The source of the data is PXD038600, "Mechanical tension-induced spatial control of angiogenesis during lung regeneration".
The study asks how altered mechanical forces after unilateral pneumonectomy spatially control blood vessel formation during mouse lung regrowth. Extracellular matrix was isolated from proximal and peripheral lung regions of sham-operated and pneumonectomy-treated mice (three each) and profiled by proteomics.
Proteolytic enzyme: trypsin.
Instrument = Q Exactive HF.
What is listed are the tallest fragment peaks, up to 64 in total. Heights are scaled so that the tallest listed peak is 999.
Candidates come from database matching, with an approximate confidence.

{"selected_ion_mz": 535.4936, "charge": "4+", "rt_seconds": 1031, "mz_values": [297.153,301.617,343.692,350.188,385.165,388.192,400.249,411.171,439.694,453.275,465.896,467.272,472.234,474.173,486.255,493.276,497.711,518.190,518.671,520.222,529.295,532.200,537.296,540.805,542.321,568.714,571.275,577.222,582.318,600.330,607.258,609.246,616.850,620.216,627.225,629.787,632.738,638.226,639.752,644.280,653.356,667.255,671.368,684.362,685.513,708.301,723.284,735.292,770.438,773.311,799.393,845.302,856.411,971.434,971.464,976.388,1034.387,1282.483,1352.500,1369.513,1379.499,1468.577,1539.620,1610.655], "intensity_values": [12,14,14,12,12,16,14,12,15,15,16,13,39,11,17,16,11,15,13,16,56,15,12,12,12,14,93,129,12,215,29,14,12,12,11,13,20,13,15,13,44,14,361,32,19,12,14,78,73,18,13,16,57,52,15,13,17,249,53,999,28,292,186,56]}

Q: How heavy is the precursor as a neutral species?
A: With 1.00728 as the proton mass, (m/z − 1.00728) × 4 = 2137.945 Da.

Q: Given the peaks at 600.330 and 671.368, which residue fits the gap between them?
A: Peak-to-peak difference 71.038; matches alanine (A), residue mass 71.037.

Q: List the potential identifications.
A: KGTIEAAVSEC[+57.0215]DRDSGQC[+57.0215]R
Estimated confidence: firm, 99%

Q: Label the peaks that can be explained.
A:
- 1369.51: y11
- 671.37: b7
- 1468.58: y12
- 1282.48: y10
- 600.33: b6
- 1539.62: y13
- 577.22: y9²⁺
- 770.44: b8
- 529.30: b5
- 1610.66: y14
- 1352.50: y11-NH3
- 653.36: b7-H2O
- 607.26: y5
- 632.74: y10-H2O²⁺
- 520.22: y4
- 439.69: y7²⁺
- 400.25: b4
- 568.71: y9-NH3²⁺
- 976.39: y8-NH3
- 582.32: b6-H2O
Apparently also in the isolation window: VDGDLPPDSR (2+), giving y6 684.36, y7 799.39, y8 856.41, y9 971.43